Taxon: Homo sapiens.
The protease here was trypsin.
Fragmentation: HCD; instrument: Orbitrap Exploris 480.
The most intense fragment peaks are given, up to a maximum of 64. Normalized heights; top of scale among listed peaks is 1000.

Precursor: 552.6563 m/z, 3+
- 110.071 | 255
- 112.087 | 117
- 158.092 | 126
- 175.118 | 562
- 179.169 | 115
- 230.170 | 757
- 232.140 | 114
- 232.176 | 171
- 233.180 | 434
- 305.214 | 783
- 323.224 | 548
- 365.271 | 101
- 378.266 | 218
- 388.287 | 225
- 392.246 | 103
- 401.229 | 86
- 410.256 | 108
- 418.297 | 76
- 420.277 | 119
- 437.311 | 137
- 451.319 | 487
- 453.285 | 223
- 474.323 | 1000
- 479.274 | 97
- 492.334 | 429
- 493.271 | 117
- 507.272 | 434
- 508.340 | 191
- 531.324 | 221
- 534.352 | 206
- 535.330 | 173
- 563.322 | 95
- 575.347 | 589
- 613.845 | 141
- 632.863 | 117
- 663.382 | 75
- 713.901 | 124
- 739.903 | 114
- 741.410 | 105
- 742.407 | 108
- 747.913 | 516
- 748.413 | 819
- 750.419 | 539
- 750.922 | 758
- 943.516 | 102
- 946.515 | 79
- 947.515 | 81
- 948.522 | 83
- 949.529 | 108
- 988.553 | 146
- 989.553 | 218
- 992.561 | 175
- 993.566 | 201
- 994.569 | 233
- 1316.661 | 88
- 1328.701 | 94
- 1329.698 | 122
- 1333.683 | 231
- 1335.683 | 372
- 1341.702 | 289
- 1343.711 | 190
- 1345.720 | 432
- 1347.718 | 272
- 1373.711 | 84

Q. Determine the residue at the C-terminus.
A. Residue: arginine (R).

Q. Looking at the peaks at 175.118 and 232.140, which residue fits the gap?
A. Between the peaks lies a gap of 57.022, matching glycine (G), for which the residue mass is 57.021.

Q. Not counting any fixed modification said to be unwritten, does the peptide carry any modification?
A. Yes, namely a TMTpro tag on the N-terminus, deamidation on N2 and a TMTpro tag on K4.

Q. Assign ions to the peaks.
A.
112.087 → imm R-NH3
158.092 → y1-NH3
175.118 → y1
232.140 → y2
305.214 → whole tag
392.246 → b1
479.274 → a2
507.272 → b2
531.324 → y5
563.322 → b5^2
575.347 → y8^2
613.845 → b6^2
632.863 → y9^2
663.382 → b7^2

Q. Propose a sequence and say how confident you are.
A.
1. (+304.21)-SN(+0.98)GK(+304.21)ETVVGR - 0.99